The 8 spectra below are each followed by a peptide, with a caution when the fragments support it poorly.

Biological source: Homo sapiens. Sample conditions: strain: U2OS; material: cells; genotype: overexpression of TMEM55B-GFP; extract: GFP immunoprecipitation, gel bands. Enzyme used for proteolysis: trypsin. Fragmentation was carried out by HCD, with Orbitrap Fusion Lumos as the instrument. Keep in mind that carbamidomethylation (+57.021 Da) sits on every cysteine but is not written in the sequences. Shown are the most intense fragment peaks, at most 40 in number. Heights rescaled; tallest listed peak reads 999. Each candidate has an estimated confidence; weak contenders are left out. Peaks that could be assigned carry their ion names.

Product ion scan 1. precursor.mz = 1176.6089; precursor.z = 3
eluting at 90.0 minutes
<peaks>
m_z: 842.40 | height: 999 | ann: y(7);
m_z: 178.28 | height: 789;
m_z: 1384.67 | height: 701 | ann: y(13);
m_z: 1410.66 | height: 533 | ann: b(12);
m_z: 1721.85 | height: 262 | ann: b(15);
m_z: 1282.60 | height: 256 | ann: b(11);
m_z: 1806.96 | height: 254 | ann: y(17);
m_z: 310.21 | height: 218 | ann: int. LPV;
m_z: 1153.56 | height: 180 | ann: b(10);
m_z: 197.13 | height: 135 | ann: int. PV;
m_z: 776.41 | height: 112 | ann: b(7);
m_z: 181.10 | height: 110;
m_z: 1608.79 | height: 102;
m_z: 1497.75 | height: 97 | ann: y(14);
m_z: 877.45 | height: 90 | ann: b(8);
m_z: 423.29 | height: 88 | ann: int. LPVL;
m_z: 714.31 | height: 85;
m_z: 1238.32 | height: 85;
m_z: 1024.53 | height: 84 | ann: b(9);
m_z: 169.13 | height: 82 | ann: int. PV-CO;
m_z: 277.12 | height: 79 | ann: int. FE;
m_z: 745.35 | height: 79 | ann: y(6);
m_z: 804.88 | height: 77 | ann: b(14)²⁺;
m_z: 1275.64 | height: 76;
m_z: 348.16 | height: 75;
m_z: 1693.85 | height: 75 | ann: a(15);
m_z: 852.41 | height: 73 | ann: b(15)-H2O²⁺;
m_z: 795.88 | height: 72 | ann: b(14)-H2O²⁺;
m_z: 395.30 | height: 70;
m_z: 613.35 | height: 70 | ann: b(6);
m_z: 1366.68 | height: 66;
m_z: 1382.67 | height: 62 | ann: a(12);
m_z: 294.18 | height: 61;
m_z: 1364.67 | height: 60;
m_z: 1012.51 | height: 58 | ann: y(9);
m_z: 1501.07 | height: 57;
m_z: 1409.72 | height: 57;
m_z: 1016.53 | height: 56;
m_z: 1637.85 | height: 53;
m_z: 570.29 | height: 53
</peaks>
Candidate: RGSLQAYTFEEQPTLPVLLPTSSGLPPGWEEK (confidence 0.90)
Monoisotopic mass: 3526.7984 Da
Error: +1.8 ppm
Matched intensity: 72%

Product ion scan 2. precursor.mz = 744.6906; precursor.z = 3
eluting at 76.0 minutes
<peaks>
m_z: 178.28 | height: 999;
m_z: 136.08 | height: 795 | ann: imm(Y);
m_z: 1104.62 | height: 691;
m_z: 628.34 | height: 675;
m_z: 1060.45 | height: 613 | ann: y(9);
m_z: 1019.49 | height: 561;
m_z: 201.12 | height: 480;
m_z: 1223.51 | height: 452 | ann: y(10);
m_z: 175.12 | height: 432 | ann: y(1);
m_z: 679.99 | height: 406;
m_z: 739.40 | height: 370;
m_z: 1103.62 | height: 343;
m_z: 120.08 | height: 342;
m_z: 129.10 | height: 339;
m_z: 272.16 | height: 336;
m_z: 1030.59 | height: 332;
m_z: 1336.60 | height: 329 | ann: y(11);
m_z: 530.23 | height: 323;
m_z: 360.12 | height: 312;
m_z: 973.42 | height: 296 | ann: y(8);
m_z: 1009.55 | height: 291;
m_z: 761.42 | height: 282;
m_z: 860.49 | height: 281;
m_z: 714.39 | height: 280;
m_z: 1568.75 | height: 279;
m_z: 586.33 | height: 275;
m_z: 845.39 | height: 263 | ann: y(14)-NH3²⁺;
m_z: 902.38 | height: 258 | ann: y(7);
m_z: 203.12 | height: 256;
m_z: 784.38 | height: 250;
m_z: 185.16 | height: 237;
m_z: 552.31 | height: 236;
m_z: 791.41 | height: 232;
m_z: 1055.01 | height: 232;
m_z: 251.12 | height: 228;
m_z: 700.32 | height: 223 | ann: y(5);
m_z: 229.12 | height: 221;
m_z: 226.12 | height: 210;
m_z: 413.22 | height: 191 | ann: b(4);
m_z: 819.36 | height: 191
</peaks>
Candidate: LANNIQELLYSASDICHDR (confidence 0.90)
Monoisotopic mass: 2231.0641 Da
Error: -6.3 ppm
Matched intensity: 27%

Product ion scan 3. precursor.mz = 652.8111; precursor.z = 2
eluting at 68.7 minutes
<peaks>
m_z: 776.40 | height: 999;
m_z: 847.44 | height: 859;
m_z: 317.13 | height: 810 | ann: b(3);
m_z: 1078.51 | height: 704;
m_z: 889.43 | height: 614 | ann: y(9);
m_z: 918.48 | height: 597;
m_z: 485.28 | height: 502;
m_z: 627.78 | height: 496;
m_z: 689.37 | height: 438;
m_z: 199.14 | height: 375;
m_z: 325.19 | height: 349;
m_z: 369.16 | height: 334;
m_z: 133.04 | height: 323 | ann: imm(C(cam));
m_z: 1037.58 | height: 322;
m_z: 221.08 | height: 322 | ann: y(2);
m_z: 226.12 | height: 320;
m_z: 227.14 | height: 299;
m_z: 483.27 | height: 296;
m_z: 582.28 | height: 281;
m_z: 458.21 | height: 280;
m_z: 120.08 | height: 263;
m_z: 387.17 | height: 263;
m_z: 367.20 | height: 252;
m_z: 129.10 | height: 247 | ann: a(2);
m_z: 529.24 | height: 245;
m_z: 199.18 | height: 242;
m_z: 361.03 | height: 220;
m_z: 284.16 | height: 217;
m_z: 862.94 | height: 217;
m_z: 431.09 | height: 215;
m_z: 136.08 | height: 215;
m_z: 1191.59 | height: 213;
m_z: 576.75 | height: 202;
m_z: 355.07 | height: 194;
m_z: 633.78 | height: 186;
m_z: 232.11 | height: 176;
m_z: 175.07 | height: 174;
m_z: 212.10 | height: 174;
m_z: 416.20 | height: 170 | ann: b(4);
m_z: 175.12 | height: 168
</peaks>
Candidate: GVCVPNGLSLSSD (confidence 0.90)
Monoisotopic mass: 1303.6078 Da
Error: -0.1 ppm
Matched intensity: 18%

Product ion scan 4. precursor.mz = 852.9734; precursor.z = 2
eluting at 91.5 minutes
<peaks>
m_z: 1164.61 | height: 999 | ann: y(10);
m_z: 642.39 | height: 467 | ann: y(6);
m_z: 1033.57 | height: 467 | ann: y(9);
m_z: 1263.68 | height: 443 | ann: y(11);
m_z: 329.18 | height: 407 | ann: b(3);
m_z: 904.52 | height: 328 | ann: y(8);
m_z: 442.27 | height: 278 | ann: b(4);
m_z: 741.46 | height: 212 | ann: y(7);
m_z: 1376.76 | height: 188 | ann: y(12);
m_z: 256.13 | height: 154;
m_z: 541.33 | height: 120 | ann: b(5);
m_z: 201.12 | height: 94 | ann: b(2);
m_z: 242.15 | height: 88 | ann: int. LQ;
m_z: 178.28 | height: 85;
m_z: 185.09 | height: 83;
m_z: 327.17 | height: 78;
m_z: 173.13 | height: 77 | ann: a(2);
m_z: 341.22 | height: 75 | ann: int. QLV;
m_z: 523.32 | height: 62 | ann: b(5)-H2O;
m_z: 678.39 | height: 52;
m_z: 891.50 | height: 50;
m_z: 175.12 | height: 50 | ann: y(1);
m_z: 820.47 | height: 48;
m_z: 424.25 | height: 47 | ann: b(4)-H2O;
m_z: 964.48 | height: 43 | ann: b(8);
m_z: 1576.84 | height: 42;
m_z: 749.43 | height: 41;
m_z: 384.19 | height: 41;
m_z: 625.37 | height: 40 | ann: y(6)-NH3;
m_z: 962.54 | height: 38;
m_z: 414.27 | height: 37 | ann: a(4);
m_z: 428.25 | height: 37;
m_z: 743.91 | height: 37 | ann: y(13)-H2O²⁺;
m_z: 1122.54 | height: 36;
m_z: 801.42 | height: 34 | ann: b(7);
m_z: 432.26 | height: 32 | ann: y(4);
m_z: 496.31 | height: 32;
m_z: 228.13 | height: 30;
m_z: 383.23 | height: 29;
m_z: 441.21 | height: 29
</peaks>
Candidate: SLQLVMEYVPLGSLR (confidence 0.99)
Monoisotopic mass: 1703.9280 Da
Error: +2.5 ppm
Matched intensity: 84%

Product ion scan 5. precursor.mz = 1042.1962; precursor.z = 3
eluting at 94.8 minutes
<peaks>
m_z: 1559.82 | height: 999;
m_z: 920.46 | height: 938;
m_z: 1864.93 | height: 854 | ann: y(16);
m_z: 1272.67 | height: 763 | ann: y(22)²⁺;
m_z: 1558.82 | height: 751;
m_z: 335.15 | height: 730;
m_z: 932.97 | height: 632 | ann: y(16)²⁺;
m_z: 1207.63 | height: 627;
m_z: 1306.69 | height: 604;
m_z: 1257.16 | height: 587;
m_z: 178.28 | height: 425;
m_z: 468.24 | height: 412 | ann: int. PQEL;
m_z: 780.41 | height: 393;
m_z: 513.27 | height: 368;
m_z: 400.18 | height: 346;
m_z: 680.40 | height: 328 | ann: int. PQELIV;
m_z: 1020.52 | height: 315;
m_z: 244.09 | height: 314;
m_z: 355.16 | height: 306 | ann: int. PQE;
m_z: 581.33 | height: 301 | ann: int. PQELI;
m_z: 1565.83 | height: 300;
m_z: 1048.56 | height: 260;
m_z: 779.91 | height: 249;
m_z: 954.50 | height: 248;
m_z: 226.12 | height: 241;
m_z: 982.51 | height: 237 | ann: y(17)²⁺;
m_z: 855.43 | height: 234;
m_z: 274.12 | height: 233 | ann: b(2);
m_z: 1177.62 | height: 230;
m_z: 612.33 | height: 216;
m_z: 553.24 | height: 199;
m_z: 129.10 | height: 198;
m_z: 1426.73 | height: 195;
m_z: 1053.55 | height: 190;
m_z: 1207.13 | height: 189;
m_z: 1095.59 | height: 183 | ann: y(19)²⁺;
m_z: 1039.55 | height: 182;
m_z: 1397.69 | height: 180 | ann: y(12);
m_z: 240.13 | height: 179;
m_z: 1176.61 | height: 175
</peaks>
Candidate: LCGSYPQELIVPAWITDKELESVSSFR (confidence 0.60)

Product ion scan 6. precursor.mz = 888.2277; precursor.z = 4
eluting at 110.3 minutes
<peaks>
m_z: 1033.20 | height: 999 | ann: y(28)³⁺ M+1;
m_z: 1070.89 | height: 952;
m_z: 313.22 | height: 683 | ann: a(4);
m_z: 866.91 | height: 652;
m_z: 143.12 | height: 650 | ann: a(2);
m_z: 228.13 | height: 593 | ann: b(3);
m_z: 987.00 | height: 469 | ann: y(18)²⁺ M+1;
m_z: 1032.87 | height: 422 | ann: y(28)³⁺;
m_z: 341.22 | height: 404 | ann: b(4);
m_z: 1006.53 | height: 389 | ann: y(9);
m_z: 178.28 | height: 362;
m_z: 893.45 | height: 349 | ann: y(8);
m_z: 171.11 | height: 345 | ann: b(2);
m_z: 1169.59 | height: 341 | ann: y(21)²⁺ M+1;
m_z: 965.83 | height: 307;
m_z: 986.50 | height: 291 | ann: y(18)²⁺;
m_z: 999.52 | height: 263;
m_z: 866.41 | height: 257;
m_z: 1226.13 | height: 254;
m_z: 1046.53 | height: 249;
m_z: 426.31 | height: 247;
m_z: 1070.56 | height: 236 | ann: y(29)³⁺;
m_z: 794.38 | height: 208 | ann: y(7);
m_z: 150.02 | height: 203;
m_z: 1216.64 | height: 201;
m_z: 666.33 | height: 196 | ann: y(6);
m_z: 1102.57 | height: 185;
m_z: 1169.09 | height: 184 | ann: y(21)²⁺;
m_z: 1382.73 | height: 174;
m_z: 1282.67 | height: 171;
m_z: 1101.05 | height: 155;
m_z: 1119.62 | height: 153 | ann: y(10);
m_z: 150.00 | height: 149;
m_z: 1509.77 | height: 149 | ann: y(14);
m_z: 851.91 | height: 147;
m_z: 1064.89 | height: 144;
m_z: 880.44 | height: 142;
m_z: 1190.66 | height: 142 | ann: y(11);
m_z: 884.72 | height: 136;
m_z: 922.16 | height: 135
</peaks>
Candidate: GLGILTTMTVLLHEVPHEVGDFAILVQSGCSKK (confidence 0.90)
Monoisotopic mass: 3548.8735 Da
Error: +2.3 ppm
Matched intensity: 57%

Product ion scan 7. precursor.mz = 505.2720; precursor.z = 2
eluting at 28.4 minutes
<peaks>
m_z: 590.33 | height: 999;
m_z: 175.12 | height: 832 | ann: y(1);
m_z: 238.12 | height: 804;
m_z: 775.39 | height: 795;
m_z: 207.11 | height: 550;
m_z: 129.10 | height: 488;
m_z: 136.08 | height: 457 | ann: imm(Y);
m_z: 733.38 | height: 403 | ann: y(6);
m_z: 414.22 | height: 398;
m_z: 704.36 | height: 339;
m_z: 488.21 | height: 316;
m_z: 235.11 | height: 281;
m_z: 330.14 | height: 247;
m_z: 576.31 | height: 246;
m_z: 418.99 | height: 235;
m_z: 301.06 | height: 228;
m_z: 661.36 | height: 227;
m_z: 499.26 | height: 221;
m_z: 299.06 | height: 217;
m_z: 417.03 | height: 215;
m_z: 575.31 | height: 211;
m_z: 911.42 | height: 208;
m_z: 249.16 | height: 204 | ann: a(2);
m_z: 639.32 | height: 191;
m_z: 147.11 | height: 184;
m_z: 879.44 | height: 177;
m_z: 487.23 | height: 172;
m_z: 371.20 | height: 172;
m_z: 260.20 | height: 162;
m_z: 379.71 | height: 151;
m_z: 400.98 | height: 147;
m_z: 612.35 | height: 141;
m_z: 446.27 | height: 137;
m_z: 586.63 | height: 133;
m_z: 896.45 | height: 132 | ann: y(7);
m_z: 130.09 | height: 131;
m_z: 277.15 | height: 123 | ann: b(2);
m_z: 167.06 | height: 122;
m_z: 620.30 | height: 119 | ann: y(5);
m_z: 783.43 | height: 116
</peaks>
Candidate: IYLQETSR (confidence 0.90)
Monoisotopic mass: 1008.5240 Da
Error: +5.4 ppm
Matched intensity: 20%

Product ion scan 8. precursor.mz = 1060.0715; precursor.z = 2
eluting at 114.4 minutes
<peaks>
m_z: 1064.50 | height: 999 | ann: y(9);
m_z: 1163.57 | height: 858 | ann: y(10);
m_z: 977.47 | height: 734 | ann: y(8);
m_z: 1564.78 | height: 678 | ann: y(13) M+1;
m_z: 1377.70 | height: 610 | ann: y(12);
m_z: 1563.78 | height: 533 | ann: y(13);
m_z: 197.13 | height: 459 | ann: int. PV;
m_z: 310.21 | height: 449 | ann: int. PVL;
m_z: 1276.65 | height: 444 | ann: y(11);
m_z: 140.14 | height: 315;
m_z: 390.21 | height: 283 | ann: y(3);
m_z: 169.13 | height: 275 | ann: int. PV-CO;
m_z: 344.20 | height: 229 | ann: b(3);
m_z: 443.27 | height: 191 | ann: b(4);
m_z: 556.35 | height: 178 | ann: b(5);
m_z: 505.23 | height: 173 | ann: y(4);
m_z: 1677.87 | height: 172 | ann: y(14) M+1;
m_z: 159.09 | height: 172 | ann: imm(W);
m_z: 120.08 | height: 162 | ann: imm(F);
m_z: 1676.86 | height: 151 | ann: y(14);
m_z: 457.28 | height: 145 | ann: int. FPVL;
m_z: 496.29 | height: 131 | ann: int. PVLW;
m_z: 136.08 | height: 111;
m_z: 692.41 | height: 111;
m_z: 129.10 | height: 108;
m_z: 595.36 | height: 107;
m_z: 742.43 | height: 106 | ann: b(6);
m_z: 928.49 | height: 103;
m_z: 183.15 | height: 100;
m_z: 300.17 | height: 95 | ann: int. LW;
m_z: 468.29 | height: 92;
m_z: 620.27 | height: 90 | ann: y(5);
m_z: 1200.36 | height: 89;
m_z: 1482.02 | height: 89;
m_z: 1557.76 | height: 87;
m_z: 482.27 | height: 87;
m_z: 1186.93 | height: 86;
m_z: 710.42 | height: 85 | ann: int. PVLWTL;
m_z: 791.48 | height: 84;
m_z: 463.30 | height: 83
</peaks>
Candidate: VFPVLWTLVSPFIDDNTR (confidence 0.90)
Monoisotopic mass: 2118.1150 Da
Error: +6.4 ppm
Matched intensity: 84%